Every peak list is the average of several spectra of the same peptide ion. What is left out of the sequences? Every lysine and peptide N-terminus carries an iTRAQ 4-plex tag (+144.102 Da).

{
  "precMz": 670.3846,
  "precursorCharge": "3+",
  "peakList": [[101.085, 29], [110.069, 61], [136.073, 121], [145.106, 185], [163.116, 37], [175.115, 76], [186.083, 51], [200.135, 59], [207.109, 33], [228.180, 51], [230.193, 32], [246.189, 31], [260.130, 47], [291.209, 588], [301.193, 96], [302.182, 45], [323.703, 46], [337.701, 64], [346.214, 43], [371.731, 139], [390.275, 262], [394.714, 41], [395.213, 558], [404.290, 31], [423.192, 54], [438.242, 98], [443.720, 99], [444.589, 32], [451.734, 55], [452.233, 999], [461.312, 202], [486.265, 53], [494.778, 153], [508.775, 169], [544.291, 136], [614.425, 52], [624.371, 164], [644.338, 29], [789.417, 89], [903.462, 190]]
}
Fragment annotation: 136.073 (imm(Y)) | 145.106 (cleaved tag) | 186.083 (internal-AN) | 260.130 (b1) | 291.209 (y1) | 302.182 (b3 2+) | 337.701 (b4 2+) | 390.275 (y2) | 395.213 (b5 2+) | 443.720 (b6-NH3 2+) | 452.233 (b6 2+) | 461.312 (y3) | 508.775 (b7 2+) | 544.291 (b8 2+) | 624.371 (y4) | 789.417 (b5) | 903.462 (b6)
Peptide candidates:
#1 DKAADNIAANLYAVK (0.99)
PTMs: only the fixed ones
Chemical formula: C81[13C]9H149N22[15N]3O26
Share of listed intensity explained: 75%
Bonds covered: 11 of 14
From protein: Photosystem II stability/assembly factor HCF136, chloroplastic (HCF136, O82660)
Location: 368-382
Protein's organism: Arabidopsis thaliana
Order not fixed by the main ion series: K2-A3, A9-L11

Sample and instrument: This sample is of Arabidopsis thaliana origin. The experiment used HCD for fragmentation.